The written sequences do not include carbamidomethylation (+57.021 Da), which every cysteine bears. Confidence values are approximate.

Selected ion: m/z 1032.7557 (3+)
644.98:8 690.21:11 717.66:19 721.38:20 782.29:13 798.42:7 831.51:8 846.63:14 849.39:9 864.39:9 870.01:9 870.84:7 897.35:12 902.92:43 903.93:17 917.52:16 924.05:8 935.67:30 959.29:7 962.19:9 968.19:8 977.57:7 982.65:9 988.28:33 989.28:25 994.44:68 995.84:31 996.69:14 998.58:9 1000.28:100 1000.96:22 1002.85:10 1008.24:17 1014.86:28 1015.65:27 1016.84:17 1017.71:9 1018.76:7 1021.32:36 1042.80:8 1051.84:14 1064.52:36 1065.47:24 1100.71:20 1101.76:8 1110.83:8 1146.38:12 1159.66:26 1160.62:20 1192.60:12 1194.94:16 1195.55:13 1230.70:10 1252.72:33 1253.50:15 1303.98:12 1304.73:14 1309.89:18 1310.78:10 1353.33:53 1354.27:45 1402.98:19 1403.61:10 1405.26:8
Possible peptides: {"EYVSNDATQS[Phospho]DDEEKLQSQQTDTDGGR": "fairly confident"}
PTMs: phosphorylation on S10
Elemental formula: C119H187N36O59P
Calculated monoisotopic mass: 3095.2477 Da
Bonds covered: 14 of 26
Protein: WD repeat-containing protein 44 (Wdr44, Q6NVE8)
Residues: 396-422
Measured neutral mass: 3095.245 Da
Order not shown by the fragments: E1-Y2, T8-D12, K15-L16, T21-R27
Identified fragments:
1000.28	p-H3PO4+++
1353.33	y24++
1064.52	y10
1252.72	y22++
935.67	y25+++
1159.66	y20++
1065.47	y10 isotope
721.38	y7
717.66	y13++
1402.98	y25++
1309.89	y23++
1194.94	y21++
846.63	y15++
782.29	y14++
1192.60	y11
849.39	y8
968.19	b17-H3PO4++
831.51	y8-H2O
977.57	y9
959.29	y9-H2O

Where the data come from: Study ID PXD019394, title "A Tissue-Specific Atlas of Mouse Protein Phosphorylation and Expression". Sample species: Mus musculus. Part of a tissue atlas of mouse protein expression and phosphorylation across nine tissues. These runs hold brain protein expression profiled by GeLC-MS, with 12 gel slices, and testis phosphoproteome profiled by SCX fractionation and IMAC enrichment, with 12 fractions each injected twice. Conditions of this sample: run type: fraction series; material: brain; extract: whole proteome, in-gel tryptic digest; fraction: 4. Protein cleavage by trypsin. Spectra were recorded on LTQ Orbitrap using CID fragmentation. The fragment scans are low resolution (about ±0.5 m/z).